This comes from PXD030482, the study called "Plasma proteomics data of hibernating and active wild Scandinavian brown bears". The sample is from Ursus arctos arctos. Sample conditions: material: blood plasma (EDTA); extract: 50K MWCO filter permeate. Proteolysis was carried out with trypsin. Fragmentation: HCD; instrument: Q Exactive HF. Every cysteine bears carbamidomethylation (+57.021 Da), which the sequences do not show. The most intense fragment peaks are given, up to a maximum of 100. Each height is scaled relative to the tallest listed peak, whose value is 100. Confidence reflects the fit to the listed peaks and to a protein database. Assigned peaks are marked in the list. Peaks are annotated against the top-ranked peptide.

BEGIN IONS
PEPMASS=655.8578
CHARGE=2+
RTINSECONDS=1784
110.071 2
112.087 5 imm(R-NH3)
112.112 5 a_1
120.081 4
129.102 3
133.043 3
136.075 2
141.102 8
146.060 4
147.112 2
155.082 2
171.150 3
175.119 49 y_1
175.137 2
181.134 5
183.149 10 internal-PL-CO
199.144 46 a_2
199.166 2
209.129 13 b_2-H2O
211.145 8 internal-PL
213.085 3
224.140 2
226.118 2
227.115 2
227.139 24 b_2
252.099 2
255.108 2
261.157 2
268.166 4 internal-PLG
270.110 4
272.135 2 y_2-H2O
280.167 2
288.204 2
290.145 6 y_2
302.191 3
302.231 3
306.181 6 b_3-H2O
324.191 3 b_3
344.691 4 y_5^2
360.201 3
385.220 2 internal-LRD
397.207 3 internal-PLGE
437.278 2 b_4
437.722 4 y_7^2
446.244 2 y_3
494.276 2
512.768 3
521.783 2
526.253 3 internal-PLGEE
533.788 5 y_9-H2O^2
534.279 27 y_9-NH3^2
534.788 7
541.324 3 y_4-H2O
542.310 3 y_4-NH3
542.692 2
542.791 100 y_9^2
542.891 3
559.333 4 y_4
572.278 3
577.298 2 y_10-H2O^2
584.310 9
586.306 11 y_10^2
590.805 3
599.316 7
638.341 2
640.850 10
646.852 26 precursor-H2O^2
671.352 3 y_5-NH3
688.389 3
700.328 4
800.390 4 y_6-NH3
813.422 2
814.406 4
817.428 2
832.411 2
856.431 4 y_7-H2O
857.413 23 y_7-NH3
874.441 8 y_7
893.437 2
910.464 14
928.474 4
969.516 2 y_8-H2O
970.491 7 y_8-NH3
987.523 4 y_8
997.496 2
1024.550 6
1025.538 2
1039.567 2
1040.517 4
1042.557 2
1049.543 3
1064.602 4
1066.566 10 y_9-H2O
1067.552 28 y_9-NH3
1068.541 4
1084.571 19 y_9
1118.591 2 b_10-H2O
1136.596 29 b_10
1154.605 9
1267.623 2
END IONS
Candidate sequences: {"(+26.02)-LSPLGEELRDR": "90%"}
Modified residues: an acetaldehyde adduct on the N-terminus | Calculated monoisotopic mass: 1309.6990 Da | Mass error: +1.6 ppm | Intensity explained: 72% | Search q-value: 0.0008 | From protein: Apolipoprotein A-I (APOA1, A0A452S0P0) | Observed mass: 1309.701 Da